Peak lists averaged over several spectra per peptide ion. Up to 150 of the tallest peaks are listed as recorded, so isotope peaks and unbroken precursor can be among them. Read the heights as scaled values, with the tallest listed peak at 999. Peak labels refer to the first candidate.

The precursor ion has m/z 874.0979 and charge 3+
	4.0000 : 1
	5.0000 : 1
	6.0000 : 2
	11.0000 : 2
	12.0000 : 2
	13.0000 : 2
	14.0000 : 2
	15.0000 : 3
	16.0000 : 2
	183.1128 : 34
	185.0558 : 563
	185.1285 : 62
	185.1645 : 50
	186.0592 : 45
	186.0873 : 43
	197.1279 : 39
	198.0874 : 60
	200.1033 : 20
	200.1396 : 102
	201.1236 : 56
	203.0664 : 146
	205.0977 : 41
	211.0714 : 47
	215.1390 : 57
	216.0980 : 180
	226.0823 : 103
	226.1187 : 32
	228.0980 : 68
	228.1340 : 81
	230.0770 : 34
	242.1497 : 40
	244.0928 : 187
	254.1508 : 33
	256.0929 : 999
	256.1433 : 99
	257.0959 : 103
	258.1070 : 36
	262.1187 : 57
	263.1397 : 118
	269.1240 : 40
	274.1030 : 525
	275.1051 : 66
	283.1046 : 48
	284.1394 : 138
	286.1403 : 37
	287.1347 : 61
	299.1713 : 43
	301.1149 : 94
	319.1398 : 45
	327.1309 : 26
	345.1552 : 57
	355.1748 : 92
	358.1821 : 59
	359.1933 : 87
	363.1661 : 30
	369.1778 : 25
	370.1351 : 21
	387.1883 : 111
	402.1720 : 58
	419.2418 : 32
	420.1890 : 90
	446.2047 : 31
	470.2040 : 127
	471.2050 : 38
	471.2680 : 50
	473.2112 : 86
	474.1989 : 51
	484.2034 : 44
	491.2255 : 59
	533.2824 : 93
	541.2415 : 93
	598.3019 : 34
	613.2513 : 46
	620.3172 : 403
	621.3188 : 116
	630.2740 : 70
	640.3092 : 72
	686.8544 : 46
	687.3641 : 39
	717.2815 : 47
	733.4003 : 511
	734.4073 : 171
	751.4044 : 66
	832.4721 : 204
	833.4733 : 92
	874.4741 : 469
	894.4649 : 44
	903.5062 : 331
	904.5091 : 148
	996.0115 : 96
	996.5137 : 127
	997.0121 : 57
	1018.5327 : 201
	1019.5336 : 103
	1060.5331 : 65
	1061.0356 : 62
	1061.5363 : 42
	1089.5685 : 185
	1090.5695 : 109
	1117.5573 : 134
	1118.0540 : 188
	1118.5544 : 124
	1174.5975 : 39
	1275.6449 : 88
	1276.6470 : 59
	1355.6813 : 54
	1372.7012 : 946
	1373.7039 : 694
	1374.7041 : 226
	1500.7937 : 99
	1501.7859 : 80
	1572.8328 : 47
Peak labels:
- 263.1397: y2
- 419.2418: y3
- 533.2824: y4
- 620.3172: y5
- 733.4003: y6
- 832.4721: y7
- 903.5062: y8
- 1018.5327: y9
- 1089.5685: y10
- 1275.6449: y11
- 1372.7012: y12
- 686.8544: y12^2+
- 1500.7937: y13
- 996.0115: y18^2+
- 1060.5331: y19^2+
- 1117.5573: y20^2+
- 203.0664: b2
- 274.1030: b3
- 387.1883: b4
- 630.2740: b6
- 1355.6813: y12-17
- 185.0558: b2-18
- 256.0929: b3-18
- 369.1778: b4-18
- 484.2034: b5-17
- 613.2513: b6-17
- 359.1933: a4
- 183.1128: int. IS-18
- 185.1285: int. AI
- 198.0874: int. NT-18
- 200.1396: int. AK
- 201.1236: int. IS
- 205.0977: int. GF
- 216.0980: int. NT
- 226.0823: int. NE-18
- 228.1340: int. IN
- 244.0928: int. NE
- 256.1433: int. PW-28
- 258.1070: int. ADA
- 262.1187: int. FN
- 269.1240: int. NTA-18
- 283.1046: int. NEG-18
- 284.1394: int. PW
- 286.1403: int. DAV
- 287.1347: int. NTA
- 299.1713: int. AIN
- 301.1149: int. NEG
- 319.1398: int. GFN
- 345.1552: int. FNT-18
- 355.1748: int. PWA
- 358.1821: int. SNR
- 363.1661: int. FNT
- 420.1890: int. GFNT
- 470.2040: int. PWAD
- 471.2680: int. ISNR
- 541.2415: int. PWADA
- 640.3092: int. PWADAV
- 186.0592: b2-18 isotope
- 257.0959: b3-18 isotope
- 275.1051: b3 isotope
- 471.2050: int. PWAD isotope
- 621.3188: y5 isotope
- 687.3641: y12^2+ isotope
- 734.4073: y6 isotope
- 833.4733: y7 isotope
- 904.5091: y8 isotope
- 996.5137: y18^2+ isotope
- 997.0121: y18^2+ 2nd isotope
- 1019.5336: y9 isotope
- 1061.0356: y19^2+ isotope
- 1061.5363: y19^2+ 2nd isotope
- 1090.5695: y10 isotope
- 1118.0540: y20^2+ isotope
- 1118.5544: y20^2+ 2nd isotope
- 1276.6470: y11 isotope
- 1373.7039: y12 isotope
- 1374.7041: y12 2nd isotope
- 1501.7859: y13 isotope
Best hit: DSAINEGFNTAKPWADAVISNRPF
P(correct): 99%
Calculated monoisotopic mass: 2619.2718 Da
Cleavages seen: 17 of 23
Protein's organism: Escherichia coli
Residues whose order the peaks leave open: D1-S2, G7-A11, P23-F24

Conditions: Source species: Escherichia coli. How were the ions fragmented? By HCD.